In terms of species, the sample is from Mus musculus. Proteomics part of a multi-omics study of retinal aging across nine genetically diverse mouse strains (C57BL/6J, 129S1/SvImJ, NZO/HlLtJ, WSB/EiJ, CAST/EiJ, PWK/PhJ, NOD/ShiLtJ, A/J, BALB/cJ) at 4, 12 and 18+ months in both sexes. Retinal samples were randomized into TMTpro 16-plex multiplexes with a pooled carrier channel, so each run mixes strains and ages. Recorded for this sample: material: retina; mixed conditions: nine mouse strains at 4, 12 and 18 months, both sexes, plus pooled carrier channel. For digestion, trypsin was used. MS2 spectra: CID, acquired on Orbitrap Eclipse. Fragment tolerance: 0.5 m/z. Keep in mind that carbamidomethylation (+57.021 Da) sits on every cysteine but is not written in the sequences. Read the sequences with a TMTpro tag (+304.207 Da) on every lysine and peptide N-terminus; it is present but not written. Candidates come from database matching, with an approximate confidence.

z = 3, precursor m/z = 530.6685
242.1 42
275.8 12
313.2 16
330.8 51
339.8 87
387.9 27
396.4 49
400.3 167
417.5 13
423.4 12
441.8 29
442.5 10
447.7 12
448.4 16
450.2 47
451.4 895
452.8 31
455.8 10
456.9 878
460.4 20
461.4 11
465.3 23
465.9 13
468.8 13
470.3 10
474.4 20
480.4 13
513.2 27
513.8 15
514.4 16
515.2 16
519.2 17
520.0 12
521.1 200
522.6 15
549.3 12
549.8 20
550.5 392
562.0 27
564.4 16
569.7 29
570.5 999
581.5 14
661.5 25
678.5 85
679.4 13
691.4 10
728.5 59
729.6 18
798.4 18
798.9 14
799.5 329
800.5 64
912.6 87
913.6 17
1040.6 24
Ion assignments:
451.4 → y1
550.5 → y2
678.5 → y3
339.8 → y3++
396.4 → y4++
728.5 → b3
799.5 → b4
400.3 → b4++
912.6 → b5
456.9 → b5++
1040.6 → b6
521.1 → b6++
570.5 → b7++
661.5 → y3-NH3
679.4 → y3 M+1
729.6 → b3 M+1
800.5 → b4 M+1
913.6 → b5 M+1
Leading candidate: YLFALQVK 99%
Calculated mass: 1588.9838 Da
Bond coverage: 5 of 7
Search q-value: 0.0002
From protein: FERM, ARHGEF and pleckstrin domain-containing protein 1 (Farp1, F8VPU2)
Protein positions: 134-141
Protein's organism: Mus musculus
Order not fixed by the main ion series: Y1-F3